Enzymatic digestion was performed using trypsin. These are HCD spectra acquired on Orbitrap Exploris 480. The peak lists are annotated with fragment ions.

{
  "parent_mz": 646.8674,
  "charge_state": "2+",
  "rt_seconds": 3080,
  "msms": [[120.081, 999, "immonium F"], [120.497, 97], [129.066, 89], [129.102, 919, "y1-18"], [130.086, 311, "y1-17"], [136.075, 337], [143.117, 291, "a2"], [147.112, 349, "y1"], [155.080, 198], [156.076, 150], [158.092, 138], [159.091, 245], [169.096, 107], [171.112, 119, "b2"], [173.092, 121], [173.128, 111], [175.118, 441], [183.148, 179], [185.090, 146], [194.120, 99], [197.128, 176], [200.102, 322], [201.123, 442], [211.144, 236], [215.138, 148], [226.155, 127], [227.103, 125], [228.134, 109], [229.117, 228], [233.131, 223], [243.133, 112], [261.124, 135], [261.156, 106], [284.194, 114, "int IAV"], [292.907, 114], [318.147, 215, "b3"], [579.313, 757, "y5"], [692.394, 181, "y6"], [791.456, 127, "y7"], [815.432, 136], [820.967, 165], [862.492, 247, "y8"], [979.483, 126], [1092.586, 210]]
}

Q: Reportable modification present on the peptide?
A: Yes. Modification list: oxidation on M3.

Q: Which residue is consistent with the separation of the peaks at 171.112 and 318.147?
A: The difference is 147.035, which corresponds to methionine (M) with oxidation, residue mass 147.035.

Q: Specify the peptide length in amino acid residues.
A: A total of 12 residues.

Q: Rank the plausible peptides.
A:
1. GLM[Oxidation]IAVIPFTSK (0.99)

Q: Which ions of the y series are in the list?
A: y1, y5, y6, y7 and y8.